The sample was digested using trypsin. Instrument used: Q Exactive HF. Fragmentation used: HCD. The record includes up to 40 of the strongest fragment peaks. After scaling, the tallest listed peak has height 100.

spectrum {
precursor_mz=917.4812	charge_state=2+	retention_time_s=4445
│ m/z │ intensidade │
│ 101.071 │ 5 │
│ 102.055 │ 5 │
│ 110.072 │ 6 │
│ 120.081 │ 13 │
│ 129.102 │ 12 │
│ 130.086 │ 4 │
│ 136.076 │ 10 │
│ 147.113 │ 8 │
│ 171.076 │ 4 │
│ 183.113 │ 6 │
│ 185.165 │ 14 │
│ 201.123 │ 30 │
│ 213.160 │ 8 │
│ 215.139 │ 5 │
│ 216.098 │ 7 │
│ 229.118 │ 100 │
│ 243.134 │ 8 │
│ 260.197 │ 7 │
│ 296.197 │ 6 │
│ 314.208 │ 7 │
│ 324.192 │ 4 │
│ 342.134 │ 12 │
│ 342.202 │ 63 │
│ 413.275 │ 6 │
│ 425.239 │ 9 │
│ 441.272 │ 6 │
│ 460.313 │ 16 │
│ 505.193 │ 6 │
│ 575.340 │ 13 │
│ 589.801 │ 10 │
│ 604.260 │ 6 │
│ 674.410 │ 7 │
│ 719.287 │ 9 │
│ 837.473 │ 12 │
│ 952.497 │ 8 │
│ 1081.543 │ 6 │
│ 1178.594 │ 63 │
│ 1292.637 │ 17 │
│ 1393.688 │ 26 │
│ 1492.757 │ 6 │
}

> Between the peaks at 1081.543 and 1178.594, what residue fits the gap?
Delta = 97.051; match: proline (P) (residue mass 97.053).

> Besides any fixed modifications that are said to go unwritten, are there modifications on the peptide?
Nope.

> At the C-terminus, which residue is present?
Lysine, i.e. K.

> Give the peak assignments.
229.118 → b2
342.202 → b3
1178.594 → y10
201.123 → a2
1393.688 → y12
1292.637 → y11
460.313 → y4
185.165 → internal LV-CO
575.340 → y5
837.473 → y7
129.102 → y1-H2O
136.076 → immonium Y
589.801 → y10++
719.287 → internal PEDYVD
243.134 → internal EL
952.497 → y8
213.160 → internal LV
147.113 → y1
314.208 → a3
674.410 → y6
260.197 → y2
216.098 → internal TN
441.272 → b4
505.193 → internal PEDY
604.260 → internal PEDYV
413.275 → a4
1492.757 → y13
1081.543 → y9
215.139 → internal EL-CO
102.055 → immonium E
130.086 → y1-NH3
324.192 → b3-H2O

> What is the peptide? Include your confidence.
VELVTNPEDYVDSLLK
Match probability: 0.99

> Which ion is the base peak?
Peak m/z 229.118 -> b2: the first 2 residues (VE), charge 1+.

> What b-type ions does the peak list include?
b2, b3 and b4.